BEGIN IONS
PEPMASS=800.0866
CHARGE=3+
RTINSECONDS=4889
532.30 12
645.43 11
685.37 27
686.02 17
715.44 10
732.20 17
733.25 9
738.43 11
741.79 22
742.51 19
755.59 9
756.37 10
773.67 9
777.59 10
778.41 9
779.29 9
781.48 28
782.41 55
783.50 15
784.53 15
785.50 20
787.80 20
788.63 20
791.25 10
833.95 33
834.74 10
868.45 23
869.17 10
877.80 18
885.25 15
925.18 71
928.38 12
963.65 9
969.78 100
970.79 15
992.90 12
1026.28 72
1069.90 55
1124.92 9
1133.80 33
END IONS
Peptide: ISEGANEQVQLEALLASLALSQN
Certainty: low
Neutral mass: 2397.238 Da
Ion assignments:
532.30: y5
645.43: y6 +L
732.20: y7 +S
928.38: b9
685.37: b13++
741.79: b14++ +L
833.95: b16++ +LA
877.80: b17++ +S
969.78: b19++ +LA
1026.28: b20++ +L
1069.90: b21++ +S
1133.80: b22++ +Q
868.45: b17-H2O++
925.18: b18-H2O++
733.25: y7 13C

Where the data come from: Sample from Haloferax volcanii. The sample: strain: H66; genotype: wild type; material: cells; extract: cytosolic fraction; medium: Hv-Ca medium with uracil; time: exponential phase (OD650 0.6-0.74). Digestion protease: trypsin. Acquisition: CID on LTQ Orbitrap Velos. The fragment scans are low resolution (about ±0.5 m/z).